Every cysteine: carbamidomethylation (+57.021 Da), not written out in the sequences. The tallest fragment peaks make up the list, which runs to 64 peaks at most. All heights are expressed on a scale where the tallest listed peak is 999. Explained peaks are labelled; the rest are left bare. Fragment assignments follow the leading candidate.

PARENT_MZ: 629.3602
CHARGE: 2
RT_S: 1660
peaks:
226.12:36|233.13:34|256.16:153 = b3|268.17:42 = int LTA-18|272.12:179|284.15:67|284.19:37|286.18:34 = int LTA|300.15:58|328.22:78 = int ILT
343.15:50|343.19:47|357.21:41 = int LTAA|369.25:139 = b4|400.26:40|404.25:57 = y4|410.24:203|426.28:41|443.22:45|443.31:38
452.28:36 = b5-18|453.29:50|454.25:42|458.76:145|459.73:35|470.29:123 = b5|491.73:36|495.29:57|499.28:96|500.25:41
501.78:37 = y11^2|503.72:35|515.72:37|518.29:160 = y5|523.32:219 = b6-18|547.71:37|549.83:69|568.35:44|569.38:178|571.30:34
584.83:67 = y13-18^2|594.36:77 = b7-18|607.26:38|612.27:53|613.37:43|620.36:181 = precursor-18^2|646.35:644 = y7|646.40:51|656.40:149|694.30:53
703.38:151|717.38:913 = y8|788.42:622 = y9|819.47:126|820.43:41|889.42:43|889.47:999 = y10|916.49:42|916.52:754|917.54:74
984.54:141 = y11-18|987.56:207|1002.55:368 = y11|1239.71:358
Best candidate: AAILTAAGANSGLK (confident)
Mods: none
Monoisotopic mass: 1256.7089 Da
Matched intensity: 56%
From protein: OmpW family outer membrane cation channel (ompW, A0A0H3C811)
Protein's organism: Caulobacter vibrioides
Observed mass: 1256.706 Da
Order not shown by the fragments: A1-I3, G8-A9, S11-K14

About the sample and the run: The sample under study is from Caulobacter vibrioides NA1000. The sample: strain: NA1000; medium: PYE. Digested with trypsin. Mass spectrometer used: timsTOF Pro.